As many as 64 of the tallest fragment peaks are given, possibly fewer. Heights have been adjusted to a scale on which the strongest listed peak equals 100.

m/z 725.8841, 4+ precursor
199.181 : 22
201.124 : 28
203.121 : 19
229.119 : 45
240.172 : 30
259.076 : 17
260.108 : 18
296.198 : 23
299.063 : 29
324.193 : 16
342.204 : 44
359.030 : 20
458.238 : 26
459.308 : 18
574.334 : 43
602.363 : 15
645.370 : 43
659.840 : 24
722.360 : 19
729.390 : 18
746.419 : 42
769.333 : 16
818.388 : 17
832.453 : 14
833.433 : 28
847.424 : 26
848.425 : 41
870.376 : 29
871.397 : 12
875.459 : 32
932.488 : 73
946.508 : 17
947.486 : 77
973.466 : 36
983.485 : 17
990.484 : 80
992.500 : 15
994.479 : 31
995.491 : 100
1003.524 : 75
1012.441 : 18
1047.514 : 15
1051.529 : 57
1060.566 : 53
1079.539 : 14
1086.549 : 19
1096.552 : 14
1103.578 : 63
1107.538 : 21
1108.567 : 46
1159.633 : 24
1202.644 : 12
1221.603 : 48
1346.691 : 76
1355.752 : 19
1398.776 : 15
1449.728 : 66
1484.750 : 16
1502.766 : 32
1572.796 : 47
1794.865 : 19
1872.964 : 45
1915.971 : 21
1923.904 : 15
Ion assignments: {"y3": 459.308, "y4": 574.334, "y5": 645.370, "y6": 746.419, "y7": 875.459, "y8": 990.484, "y9": 1103.578, "y10": 1202.644, "y12": 1398.776, "b10": 946.508, "b11": 1003.524, "b13": 1159.633, "b17": 1502.766, "b26^2": 1221.603, "y6-NH3": 729.390, "y8-NH3": 973.466, "y9-NH3": 1086.549, "b17-H2O": 1484.750, "PVV internal": 296.198}
Suggested sequence: AAYSSGKPAIGVGAGNTPVVIDETADIK[Carbamyl]R
Assignment confidence: 40%
Neutral mass: 2899.507 Da

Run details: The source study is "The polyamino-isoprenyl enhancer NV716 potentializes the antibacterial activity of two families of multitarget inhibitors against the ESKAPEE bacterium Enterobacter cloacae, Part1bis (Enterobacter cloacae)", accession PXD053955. In terms of species, the sample is from Enterobacter cloacae. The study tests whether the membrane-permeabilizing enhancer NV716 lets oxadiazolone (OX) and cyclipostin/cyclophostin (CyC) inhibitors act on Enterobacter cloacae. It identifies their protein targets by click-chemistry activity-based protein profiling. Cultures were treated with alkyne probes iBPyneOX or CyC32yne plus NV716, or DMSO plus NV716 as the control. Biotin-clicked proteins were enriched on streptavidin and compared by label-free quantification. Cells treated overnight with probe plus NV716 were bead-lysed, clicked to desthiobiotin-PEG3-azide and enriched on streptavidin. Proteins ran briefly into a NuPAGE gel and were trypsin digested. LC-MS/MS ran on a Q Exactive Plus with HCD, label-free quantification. Sample conditions: strain: ATCC 23355; material: cell lysate; extract: streptavidin enrichment of click-labelled proteins. The digestion used trypsin. Tandem mass spectra were obtained on Q Exactive Plus. Where isotope peaks gave a fragment's charge, it was converted to its singly charged m/z.